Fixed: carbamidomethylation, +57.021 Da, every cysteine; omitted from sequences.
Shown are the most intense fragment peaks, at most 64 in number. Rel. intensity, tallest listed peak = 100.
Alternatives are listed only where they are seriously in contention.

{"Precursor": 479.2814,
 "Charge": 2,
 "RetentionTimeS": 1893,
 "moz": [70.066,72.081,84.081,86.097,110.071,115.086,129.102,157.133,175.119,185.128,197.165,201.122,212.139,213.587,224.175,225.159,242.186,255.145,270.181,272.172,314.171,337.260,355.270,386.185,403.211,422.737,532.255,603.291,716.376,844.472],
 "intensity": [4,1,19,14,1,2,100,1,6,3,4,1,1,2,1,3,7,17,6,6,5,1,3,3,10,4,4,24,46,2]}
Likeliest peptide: LKLAEMPR (99%)
PTMs: none | Elemental formula: C42H76N12O11S | Monoisotopic mass: 956.5477 Da | Precursor mass error: +0.5 ppm | Cleavages seen: 7 of 7 | Residues the ladder does not order: none
Marked peaks: {"175.119": "y1", "272.172": "y2", "403.211": "y3", "532.255": "y4", "603.291": "y5", "716.376": "y6", "844.472": "y7", "422.737": "y7^2", "242.186": "b2", "355.270": "b3", "255.145": "y2-NH3", "386.185": "y3-NH3", "224.175": "b2-H2O", "225.159": "b2-NH3", "337.260": "b3-H2O", "157.133": "LA-CO internal", "185.128": "LA internal", "314.171": "LAE internal", "70.066": "imm P", "84.081": "imm K-NH3", "86.097": "imm L/I"}

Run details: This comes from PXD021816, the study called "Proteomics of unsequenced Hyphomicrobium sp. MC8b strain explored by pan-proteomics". Sampled organism(s): Hyphomicrobium sp. MC8b. Conditions of this sample: strain: MC8b; material: cells; medium: mineral minimal medium; time: exponential phase; genome: PRJEB40967. Cleaved with trypsin. The mass spectrometer was Q Exactive HF.